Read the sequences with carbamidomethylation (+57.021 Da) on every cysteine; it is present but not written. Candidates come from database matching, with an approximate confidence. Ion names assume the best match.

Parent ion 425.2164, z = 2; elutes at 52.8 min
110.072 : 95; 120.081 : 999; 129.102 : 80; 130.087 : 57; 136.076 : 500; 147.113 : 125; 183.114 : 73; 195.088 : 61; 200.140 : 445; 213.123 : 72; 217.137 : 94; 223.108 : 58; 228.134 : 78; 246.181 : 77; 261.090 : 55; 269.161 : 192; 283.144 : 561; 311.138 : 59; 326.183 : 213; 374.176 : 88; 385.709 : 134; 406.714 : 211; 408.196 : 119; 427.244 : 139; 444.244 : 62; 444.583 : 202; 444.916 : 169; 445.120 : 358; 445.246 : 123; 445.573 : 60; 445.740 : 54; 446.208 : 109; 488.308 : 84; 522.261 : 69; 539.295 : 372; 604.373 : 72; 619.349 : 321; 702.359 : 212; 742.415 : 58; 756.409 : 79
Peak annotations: 110.072 is immonium H, 120.081 is immonium F, 136.076 is immonium Y, 195.088 is internal GH, 269.161 is y2+, 283.144 is a2+, 311.138 is b2+, 326.183 is y3+, 522.261 is y5-NH3+, 539.295 is y5+, 702.359 is y6+
Proposed peptide: FYNVGHL
Reliability: fairly confident, 90%
Close rivals: none in contention
Modifications: none
Theoretical neutral mass: 848.4181 Da
Mass error: +0.2 ppm
Share of listed intensity explained: 48%
Specificity: one end was not made by the enzyme
Residues the ladder does not order: N3-V4, H6-L7

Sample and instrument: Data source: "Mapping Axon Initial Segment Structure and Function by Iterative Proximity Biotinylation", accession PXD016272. Material from Rattus norvegicus was analysed. Conditions of this sample: strain: Sprague-Dawley; material: primary hippocampal neurons; extract: streptavidin pull-down of biotinylated proteins. The digesting enzyme was trypsin. Tandem mass spectra were obtained by HCD.